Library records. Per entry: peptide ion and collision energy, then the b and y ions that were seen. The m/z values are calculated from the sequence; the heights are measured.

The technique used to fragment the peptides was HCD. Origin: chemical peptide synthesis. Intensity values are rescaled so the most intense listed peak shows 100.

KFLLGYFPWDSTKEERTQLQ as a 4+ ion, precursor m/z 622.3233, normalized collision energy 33
147.076; 30 [y1]
260.160; 7 [y2]
276.171; 2 [b2]
361.715; 1 [b6^2+]
389.255; 5 [b3]
435.250; 1 [b7^2+]
483.776; 1 [b8^2+]
489.267; 1 [y4]
502.339; 4 [b4]
516.278; 2 [y8^2+]
539.934; 31 [y13^3+]
559.360; 18 [b5]
566.801; 2 [y9^2+]
588.957; 3 [y14^3+]
610.318; 8 [y10^2+]
645.368; 3 [y5]
667.831; 19 [y11^2+]
700.358; 1 [b17^3+]
722.424; 60 [b6]
728.369; 1 [b12^2+]
743.044; 2 [b18^3+]
760.871; 29 [y12^2+]
774.410; 6 [y6]
809.397; 100 [y13^2+]
869.492; 16 [b7]
882.931; 5 [y14^2+]
903.453; 8 [y7]
1031.548; 4 [y8]
1132.596; 2 [y9]
1219.628; 3 [y10]
1334.655; 3 [y11]

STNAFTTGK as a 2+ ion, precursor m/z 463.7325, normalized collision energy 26
147.113; 6 [y1]
189.087; 44 [b2]
204.134; 9 [y2]
277.153; 1 [y5^2+]
303.130; 7 [b3]
305.182; 16 [y3]
369.693; 4 [y7^2+]
374.167; 10 [b4]
406.230; 28 [y4]
420.217; 5 [y8^2+]
553.298; 42 [y5]
624.335; 42 [y6]
738.378; 100 [y7]
839.426; 3 [y8]

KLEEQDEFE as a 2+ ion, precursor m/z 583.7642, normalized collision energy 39
148.060; 100 [y1]
242.186; 9 [b2]
295.129; 43 [y2]
371.229; 15 [b3]
372.182; 4 [b6^2+]
500.271; 11 [b4]
628.330; 10 [b5]
743.357; 32 [b6]
872.400; 15 [b7]
1019.468; 2 [b8]

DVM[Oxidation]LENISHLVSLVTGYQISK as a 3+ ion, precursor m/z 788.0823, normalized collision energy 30
147.113; 8 [y1]
215.103; 28 [b2]
234.145; 24 [y2]
347.229; 16 [y3]
362.138; 55 [b3]
475.222; 6 [b4]
475.287; 8 [y4]
528.245; 15 [b9^2+]
584.787; 12 [b10^2+]
638.351; 14 [y5]
677.837; 5 [b12^2+]
695.372; 54 [y6]
766.428; 5 [y14^2+]
796.420; 100 [y7]
879.991; 17 [y16^2+]
895.488; 54 [y8]
944.512; 32 [y17^2+]
1001.054; 29 [y18^2+]
1008.572; 17 [y9]
1055.483; 5 [b9]
1074.572; 22 [y19^2+]
1095.604; 67 [y10]
1168.567; 16 [b10]
1194.673; 18 [y11]
1267.635; 5 [b11]
1354.667; 8 [b12]

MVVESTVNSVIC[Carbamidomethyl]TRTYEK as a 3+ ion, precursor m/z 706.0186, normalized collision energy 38
147.113; 87 [y1]
231.116; 96 [b2]
540.266; 15 [y4]
685.840; 15 [y11^2+]
797.415; 19 [y6]
943.470; 28 [y16^2+]
957.446; 81 [y7]
1070.530; 100 [y8]
1169.598; 46 [y9]
1256.630; 43 [y10]
1370.673; 75 [y11]
1469.742; 17 [y12]